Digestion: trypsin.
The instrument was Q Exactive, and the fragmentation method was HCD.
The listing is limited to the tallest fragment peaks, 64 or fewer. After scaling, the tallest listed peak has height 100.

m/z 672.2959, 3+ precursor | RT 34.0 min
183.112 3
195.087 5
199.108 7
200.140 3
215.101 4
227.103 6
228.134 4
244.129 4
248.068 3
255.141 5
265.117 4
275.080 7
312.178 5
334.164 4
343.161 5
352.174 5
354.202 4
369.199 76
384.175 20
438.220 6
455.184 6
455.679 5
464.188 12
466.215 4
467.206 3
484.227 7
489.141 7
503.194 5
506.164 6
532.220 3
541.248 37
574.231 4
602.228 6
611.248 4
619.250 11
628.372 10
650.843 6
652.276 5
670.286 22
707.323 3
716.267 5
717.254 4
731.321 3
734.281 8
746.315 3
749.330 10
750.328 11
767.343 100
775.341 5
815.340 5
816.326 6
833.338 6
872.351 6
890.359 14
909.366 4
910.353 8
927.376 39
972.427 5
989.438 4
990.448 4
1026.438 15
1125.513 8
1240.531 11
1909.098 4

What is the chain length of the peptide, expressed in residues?
The peptide has 19 residues.

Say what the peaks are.
y2 +HR (312.178); y3 +G (369.199); y4 +N[Deamidated] (484.227); y5 +G (541.248); y6 +E (670.286); y7 +P (767.343); y7^2 (384.175); y8 +C[Carbamidomethyl] (927.376); y8^2 (464.188); y9 +V (1026.438); y10 +V (1125.513); y11 +D (1240.531); b3 +GVS (244.129); b8 (775.341); b9 +D (890.359); b10 +V (989.438); y3-NH3 (352.174); y4-H2O (466.215); y4-NH3 (467.206); y6-H2O (652.276); y7-H2O (749.330); y8-H2O (909.366); y8-NH3 (910.353); y8-H2O^2 (455.184); y8-NH3^2 (455.679); b9-H2O (872.351); int GH (195.087); int PE-CO (199.108); int NI-CO (200.140); int DV (215.101); int PE (227.103); int NI (228.134); int SC[Carbamidomethyl] (248.068); int C[Carbamidomethyl]N (275.080); int NID (343.161); int C[Carbamidomethyl]NID (503.194); b10 13C (990.448)

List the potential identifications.
GVSGSC[Carbamidomethyl]NIDVVC[Carbamidomethyl]PEGN[Deamidated]GHR, probability 0.98

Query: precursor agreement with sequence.
Theoretical m/z 672.2950; mass error +1.3 ppm.

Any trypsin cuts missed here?
It has none.

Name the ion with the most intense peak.
m/z 767.343 is assigned as y7, that is, the last 7 residues (PEGNGHR), charge 1+.